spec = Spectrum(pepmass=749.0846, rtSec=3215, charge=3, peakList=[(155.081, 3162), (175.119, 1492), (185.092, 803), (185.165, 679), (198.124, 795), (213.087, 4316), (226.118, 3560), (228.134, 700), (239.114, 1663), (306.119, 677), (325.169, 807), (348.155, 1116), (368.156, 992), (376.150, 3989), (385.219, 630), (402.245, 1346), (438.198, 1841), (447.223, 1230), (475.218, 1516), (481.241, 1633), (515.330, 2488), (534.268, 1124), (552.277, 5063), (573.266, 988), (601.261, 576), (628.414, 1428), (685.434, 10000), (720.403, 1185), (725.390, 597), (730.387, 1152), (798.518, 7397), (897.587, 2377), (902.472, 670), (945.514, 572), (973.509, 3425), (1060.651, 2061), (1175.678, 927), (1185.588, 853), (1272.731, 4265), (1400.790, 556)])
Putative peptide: HTEIAPVPGAPDYVLGIINLR
Confidence in the match: secure, 99%
PTMs: none
Calculated mass: 2244.2267 Da
Precursor mass error: +2.4 ppm
Bonds covered: 17 of 20
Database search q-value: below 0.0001
Protein's organism: Aliivibrio salmonicida
Peak identities:
mz,ion
155.08,int. PG
175.12,y(1)+
185.09,int. PD-CO
213.09,int. PD
226.12,int. PGA
228.13,int. IN
239.11,b(2)+
325.17,b(6)++
368.16,b(3)+
376.15,int. PDY
385.22,y(3)-NH3+
402.25,y(3)+
438.20,int. PGAPD
475.22,int. PDYV
481.24,b(4)+
515.33,y(4)+
534.27,b(5)-H2O+
552.28,b(5)+
601.26,int. PGAPDY
628.41,y(5)+
685.43,y(6)+
730.39,b(7)-H2O+
798.52,y(7)+
897.59,y(8)+
902.47,b(9)+
945.51,a(10)+
973.51,b(10)+
1060.65,y(9)+
1175.68,y(10)+
1185.59,b(12)+
1272.73,y(11)+
1400.79,y(13)+

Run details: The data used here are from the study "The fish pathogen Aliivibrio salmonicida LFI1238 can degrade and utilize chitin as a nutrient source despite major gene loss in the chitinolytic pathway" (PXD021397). The sample under study is from Aliivibrio salmonicida LFI1238. The sample: strain: LFI1238; medium: minimal medium with 1% beta-chitin as sole carbon source; time: mid-exponential phase. Protein digestion was performed with trypsin. The fragmentation method was HCD, and the measurements were made on Q Exactive.